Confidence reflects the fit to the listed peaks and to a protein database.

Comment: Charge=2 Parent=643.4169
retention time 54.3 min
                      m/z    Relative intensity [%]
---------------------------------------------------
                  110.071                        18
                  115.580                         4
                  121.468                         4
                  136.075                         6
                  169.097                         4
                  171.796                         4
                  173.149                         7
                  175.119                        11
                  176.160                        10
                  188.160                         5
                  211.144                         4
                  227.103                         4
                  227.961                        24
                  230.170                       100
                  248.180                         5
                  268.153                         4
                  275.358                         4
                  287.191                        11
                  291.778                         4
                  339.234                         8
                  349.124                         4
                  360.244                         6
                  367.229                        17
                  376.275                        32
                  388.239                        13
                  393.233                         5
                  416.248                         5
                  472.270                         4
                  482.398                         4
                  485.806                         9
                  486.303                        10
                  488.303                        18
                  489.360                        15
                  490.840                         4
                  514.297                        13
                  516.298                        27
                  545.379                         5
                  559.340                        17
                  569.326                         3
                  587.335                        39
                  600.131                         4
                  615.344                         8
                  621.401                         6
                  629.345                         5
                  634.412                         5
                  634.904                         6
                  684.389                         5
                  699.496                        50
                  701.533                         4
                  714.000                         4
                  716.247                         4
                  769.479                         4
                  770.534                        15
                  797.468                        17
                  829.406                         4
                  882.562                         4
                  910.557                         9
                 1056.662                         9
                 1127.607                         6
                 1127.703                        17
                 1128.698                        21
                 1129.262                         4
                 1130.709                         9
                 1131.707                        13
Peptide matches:
1) [+229.1629]-GTQAPLLK[+229.1629]	near certain
Mods: a TMT 6/10/11-plex tag on the N-terminus and a TMT 6/10/11-plex tag on K8
Intensity explained: 55%
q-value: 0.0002
Precursor neutral mass: 1284.819 Da
Order taken from the database: none
Assignments:
mz,ion
230.17,intact tag
287.19,b1
360.24,a2
376.28,y1
388.24,b2
488.30,a3
489.36,y2
516.30,b3
559.34,a4
569.33,b4-18
587.34,b4
634.41,prec-18^2
634.90,prec-17^2
684.39,b5
699.50,y4
769.48,a6
770.53,y5
797.47,b6
882.56,a7
910.56,b7

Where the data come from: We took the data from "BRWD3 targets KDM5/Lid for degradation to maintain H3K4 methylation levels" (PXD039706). The sample derives from Drosophila melanogaster. Conditions of this sample: material: embryos; time: 18-24 h after egg laying; extract: anti-HA immunoprecipitation; mixed conditions: BRWD3-HA IP and Oregon-R control IP, 3 replicates each. Protease: trypsin. MS2 spectra: HCD, acquired on Orbitrap Fusion.